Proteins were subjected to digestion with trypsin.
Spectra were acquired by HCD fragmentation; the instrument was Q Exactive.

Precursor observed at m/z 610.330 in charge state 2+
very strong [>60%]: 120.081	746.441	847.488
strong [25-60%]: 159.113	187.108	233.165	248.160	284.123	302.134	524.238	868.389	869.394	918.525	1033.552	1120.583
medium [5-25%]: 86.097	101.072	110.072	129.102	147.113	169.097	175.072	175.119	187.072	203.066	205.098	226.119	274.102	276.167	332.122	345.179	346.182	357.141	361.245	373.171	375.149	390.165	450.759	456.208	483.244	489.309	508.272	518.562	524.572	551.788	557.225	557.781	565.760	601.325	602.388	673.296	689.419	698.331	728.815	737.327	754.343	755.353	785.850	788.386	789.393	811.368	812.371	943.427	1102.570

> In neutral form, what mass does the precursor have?
1218.645 Da, found by subtracting 1.00728 from the m/z and multiplying the difference by 2.

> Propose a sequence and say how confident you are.
VSDATGSLQITK
Certainty: very strong

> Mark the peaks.
immonium L/I (86.10); immonium Q (101.07); y1-H2O (129.10); y1 (147.11); a2 (159.11); b2-H2O (169.10); int SD-CO (175.07); int DA (187.07); b2 (187.11); int SD (203.07); y2 (248.16); int SDA (274.10); b3-H2O (284.12); b3 (302.13); a4 (345.18); y3 (361.25); b4 (373.17); int SDAT (375.15); y9-H2O²⁺ (450.76); b5-H2O (456.21); y10-H2O²⁺ (508.27); y11-H2O²⁺ (551.79); p-H2O²⁺ (601.33); y5 (602.39); y6 (689.42); y7 (746.44); y8 (847.49); y9 (918.53); y10 (1033.55); y11-H2O (1102.57); y11 (1120.58)

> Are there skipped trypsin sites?
None were missed.